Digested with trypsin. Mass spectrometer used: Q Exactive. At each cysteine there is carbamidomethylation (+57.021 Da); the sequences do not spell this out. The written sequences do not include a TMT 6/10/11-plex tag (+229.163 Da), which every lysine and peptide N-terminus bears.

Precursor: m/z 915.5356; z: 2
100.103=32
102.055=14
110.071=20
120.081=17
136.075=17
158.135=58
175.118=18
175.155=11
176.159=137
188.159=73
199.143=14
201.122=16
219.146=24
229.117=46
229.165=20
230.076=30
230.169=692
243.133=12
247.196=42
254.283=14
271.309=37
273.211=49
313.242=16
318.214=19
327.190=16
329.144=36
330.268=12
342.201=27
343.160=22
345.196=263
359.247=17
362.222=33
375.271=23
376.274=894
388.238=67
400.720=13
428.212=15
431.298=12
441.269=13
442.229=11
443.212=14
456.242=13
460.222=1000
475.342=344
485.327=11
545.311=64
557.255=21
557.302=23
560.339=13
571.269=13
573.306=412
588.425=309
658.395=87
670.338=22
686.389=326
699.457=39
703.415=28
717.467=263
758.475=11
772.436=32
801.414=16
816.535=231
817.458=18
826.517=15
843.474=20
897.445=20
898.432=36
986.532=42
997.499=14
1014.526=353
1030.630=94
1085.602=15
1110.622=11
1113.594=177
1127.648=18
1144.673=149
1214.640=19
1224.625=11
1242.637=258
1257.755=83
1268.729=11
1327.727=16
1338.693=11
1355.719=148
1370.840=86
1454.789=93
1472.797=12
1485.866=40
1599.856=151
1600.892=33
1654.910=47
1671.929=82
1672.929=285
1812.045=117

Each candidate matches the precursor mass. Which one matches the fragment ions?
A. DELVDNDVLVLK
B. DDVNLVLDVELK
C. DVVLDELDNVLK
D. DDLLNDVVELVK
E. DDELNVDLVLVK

DDLLNDVVELVK, labeled D. Looking at matched b and y ions, we get 9 for A, 8 for B, 6 for C, 19 for D and 10 for E.

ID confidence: 0.99
Labelled peaks:
102.055 → Imm-E
199.143 → int. VV
201.122 → int. DL-CO
229.117 → int. DL
230.076 → int. ND
230.169 → tag ion
243.133 → int. EL
329.144 → int. NDV
342.201 → int. DLL
343.160 → int. LND
345.196 → b1
359.247 → y1-NH3
376.274 → y1
428.212 → int. NDVV
441.269 → int. VVEL
442.229 → int. LNDV
443.212 → int. DVVE
456.242 → int. DLLN
460.222 → b2
475.342 → y2
545.311 → a3
573.306 → b3
588.425 → y3
658.395 → a4
686.389 → b4
699.457 → y4-H2O
717.467 → y4
816.535 → y5
897.445 → b6-H2O
898.432 → b6-NH3
986.532 → a7
997.499 → b7-NH3
1014.526 → b7
1030.630 → y7
1085.602 → a8
1113.594 → b8
1127.648 → y8-NH3
1144.673 → y8
1214.640 → a9
1224.625 → b9-H2O
1242.637 → b9
1257.755 → y9
1327.727 → a10
1338.693 → b10-NH3
1355.719 → b10
1370.840 → y10
1454.789 → b11
1485.866 → y11